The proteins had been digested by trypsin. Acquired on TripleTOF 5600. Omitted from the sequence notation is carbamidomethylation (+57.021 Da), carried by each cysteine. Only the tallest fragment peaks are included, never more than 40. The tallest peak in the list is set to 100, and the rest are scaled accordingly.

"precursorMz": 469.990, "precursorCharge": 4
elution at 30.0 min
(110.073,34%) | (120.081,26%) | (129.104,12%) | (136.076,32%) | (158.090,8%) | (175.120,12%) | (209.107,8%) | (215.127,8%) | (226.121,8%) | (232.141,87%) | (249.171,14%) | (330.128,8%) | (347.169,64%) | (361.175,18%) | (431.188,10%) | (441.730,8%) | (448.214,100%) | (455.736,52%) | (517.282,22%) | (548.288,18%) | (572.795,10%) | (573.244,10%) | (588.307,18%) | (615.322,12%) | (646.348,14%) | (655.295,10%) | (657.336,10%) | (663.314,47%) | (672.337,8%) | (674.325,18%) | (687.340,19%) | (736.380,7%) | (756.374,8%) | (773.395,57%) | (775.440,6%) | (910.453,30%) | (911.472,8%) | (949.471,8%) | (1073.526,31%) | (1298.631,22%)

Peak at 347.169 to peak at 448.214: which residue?
Measured gap 101.045 versus residue mass 101.048: a match to threonine (T).

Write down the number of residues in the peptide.
It has 17 residues.

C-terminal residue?
Arginine, i.e. R.

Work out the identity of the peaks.
110.073 -> imm(H), 136.076 -> imm(Y), 158.090 -> y1-NH3, 175.120 -> y1, 232.141 -> y2, 347.169 -> y3, 431.188 -> y4-NH3, 448.214 -> y4, 455.736 -> b8^2, 674.325 -> b6, 687.340 -> y7-H2O, 756.374 -> b7-NH3, 773.395 -> b7, 910.453 -> b8, 949.471 -> y9-H2O, 1073.526 -> b9, 1298.631 -> b12-H2O

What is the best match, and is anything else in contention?
KGQTCVVHYVGSLTDGR
Match probability: 99%

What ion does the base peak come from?
Ion: y4. m/z: 448.214. Corresponds to the last 4 residues (TDGR), charge 1+.

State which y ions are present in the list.
y1, y2, y3 and y4.

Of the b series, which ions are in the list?
b6, b7, b8 and b9.